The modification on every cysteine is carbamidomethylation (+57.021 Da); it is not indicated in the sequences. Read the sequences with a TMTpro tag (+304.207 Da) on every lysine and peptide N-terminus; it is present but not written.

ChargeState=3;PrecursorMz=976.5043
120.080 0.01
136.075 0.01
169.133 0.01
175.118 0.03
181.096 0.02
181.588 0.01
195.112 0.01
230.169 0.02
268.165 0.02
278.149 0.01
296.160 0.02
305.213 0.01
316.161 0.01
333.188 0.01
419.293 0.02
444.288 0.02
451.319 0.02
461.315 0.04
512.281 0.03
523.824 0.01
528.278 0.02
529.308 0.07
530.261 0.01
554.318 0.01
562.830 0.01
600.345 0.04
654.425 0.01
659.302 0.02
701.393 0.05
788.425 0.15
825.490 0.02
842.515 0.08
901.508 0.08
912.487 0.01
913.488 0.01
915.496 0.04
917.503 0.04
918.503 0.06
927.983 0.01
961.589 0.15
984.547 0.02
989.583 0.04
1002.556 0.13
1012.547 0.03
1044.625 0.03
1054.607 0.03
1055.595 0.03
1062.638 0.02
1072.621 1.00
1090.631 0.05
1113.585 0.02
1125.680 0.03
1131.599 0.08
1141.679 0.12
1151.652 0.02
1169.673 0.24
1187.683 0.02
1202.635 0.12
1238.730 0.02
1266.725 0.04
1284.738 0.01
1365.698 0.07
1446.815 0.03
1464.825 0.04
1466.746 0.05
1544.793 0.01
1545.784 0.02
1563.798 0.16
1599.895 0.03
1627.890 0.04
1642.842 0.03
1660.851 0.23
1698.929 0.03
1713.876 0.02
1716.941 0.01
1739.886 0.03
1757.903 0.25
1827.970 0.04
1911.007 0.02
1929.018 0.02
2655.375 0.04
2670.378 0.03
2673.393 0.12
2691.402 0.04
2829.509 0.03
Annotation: 175.12 (y1 +R), 333.19 (y3 +AS), 529.31 (y5 +PV), 600.35 (y6 +A), 701.39 (y7 +T), 788.43 (y8 +S), 901.51 (y9 +L), 1002.56 (y10 +T), 1131.60 (y11 +E), 1202.64 (y12 +A), 1365.70 (y13 +Y), 1466.75 (y14 +T), 1563.80 (y15 +P), 1660.85 (y16 +P), 1757.90 (y17 +P), 461.32 (b1 +R), 842.52 (b5), 989.58 (b6 +F), 316.16 (y3-NH3), 512.28 (y5-NH3), 984.55 (y10-H2O), 1113.59 (y11-H2O), 1642.84 (y16-H2O), 1739.89 (y17-H2O), 654.43 (b3-NH3), 825.49 (b5-NH3), 1072.62 (b7-H3PO4), 1169.67 (b8-H3PO4), 1266.73 (b9-H3PO4), 1464.83 (b11-H3PO4), 1544.79 (b11-H2O), 1545.78 (b11-NH3), 1627.89 (b12-H3PO4), 1698.93 (b13-H3PO4), 1827.97 (b14-H3PO4), 1929.02 (b15-H3PO4), 961.59 (a6), 195.11 (internal-PP), 268.17 (internal-PLG), 278.15 (internal-PPT-H2O), 296.16 (internal-PPT), 530.26 (internal-PPTYA), 659.30 (internal-PPTYAE), 120.08 (immonium F), 136.08 (immonium Y), 305.21 (intact tag)
Call: RPLGNFT[+79.9663]PPPTYAETLSTAPVASR - 0.98
Calculated mass: 2926.4915 Da
Precursor error: -0.1 ppm
Matched intensity: 76%
Cleavages seen: 18 of 23
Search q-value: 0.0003
Organism: Mus musculus

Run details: The analysed material came from Mus musculus. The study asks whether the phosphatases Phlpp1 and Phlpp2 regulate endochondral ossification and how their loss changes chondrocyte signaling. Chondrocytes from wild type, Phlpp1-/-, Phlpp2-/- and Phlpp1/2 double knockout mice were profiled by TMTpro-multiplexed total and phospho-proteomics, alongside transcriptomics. Sample details: material: chondrocytes; extract: phosphopeptide enriched (Fe-NTA); fraction: 02. The protein sample was treated with trypsin for digestion. Run on Orbitrap Fusion Lumos.